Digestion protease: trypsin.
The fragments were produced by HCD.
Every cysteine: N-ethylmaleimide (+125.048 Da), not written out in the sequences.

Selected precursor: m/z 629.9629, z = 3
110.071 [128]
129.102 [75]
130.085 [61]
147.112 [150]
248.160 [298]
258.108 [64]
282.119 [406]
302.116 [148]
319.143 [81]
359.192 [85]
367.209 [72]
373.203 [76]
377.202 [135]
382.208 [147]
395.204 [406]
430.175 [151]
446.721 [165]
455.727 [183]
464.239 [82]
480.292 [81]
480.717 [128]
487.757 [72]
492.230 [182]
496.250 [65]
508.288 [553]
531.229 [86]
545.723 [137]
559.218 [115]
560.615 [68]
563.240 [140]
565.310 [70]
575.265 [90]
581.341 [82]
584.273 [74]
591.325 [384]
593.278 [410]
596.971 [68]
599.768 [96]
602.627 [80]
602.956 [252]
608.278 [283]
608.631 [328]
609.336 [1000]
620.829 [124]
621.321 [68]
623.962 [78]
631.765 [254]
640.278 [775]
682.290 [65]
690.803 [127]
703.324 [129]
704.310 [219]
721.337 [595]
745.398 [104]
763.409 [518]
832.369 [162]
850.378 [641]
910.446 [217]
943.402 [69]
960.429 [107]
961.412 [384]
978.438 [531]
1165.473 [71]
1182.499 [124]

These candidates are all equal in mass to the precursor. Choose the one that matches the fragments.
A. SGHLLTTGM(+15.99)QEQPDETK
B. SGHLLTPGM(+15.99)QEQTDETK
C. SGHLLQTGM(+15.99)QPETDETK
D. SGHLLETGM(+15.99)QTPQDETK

Answer: B

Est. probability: 99%
Fragment matches: 147.112 = y1 | 248.160 = y2 | 377.202 = y3 | 492.230 = y4 | 593.278 = y5 | 721.337 = y6 | 850.378 = y7 | 978.438 = y8 | 563.240 = y9++ | 1182.499 = y10 | 640.278 = y11++ | 690.803 = y12++ | 282.119 = b3 | 395.204 = b4 | 508.288 = b5 | 609.336 = b6 | 763.409 = b8 | 382.208 = b8++ | 910.446 = b9 | 455.727 = b9++ | 584.273 = b11++ | 129.102 = y1-H2O | 130.085 = y1-NH3 | 359.192 = y3-H2O | 575.265 = y5-H2O | 703.324 = y6-H2O | 704.310 = y6-NH3 | 832.369 = y7-H2O | 960.429 = y8-H2O | 961.412 = y8-NH3 | 480.717 = y8-H2O++ | 1165.473 = y10-NH3 | 608.278 = y11-CH4SO++ | 631.765 = y11-NH3++ | 682.290 = y12-NH3++ | 591.325 = b6-H2O | 745.398 = b8-H2O | 373.203 = b8-H2O++ | 446.721 = b9-H2O++ | 367.209 = a4 | 480.292 = a5 | 581.341 = a6 | 608.631 = prec-CH4SO+++ | 623.962 = prec-H2O+++ | 258.108 = int(QE) | 302.116 = int(PGM(+15.99)) | 430.175 = int(PGM(+15.99)Q) | 559.218 = int(PGM(+15.99)QE) | 110.071 = immonium H